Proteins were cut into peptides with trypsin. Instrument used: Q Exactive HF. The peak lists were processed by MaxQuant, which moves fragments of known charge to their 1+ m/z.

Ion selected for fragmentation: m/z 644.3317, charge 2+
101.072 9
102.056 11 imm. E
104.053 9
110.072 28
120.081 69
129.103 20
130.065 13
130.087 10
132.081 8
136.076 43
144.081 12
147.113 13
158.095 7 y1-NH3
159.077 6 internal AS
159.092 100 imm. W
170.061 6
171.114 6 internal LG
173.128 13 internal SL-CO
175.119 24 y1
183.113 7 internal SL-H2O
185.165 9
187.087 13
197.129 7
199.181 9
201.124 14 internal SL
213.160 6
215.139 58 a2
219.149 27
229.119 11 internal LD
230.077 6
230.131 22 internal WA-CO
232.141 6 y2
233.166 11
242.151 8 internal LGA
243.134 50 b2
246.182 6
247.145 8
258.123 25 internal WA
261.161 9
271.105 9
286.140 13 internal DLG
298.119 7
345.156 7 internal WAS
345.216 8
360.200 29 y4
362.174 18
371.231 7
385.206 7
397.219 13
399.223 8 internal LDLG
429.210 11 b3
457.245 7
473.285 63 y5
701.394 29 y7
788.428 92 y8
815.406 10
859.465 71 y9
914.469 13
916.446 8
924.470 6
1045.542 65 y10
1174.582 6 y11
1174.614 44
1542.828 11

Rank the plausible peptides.
IEWASLDLGAGR (highly likely)